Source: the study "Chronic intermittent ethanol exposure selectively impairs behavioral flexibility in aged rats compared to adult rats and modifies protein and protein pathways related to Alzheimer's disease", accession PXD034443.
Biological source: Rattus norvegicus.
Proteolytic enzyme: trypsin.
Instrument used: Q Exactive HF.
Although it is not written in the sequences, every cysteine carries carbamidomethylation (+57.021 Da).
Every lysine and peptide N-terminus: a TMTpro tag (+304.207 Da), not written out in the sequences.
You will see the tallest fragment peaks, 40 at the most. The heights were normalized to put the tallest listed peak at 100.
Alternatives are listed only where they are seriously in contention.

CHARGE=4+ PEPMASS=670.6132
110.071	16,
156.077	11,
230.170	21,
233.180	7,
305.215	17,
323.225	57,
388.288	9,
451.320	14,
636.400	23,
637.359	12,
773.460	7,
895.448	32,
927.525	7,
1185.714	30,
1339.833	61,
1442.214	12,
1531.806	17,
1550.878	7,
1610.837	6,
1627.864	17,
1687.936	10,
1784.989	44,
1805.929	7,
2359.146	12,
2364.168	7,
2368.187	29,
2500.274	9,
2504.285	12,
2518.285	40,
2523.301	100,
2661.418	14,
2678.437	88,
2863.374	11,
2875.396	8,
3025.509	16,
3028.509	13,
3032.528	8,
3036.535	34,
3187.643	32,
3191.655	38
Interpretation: FNAEEPHDKETHGQK [99%]
PTMs: only the fixed ones | Molecular formula: C99[13C]21H186N26[15N]6O36 | Calculated monoisotopic mass: 2678.4234 Da | Precursor error: +0.1 ppm | Intensity explained: 21% | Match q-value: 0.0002 | Protein match: Paternally-expressed gene 3 protein (Peg3, A0A8I5Y6D0) | Position in protein: 1021-1035 | Taxon: Rattus norvegicus | Neutral mass: 2678.424 Da | Residues the ladder does not order: F1-A3, D8-E10, G13-Q14
Annotated peaks: 110.07 imm H, 305.22 tag ion, 451.32 y1, 636.40 y3, 637.36 b3, 773.46 y4, 895.45 b5, 1550.88 y8, 1687.94 y9, 1784.99 y10, 1805.93 b10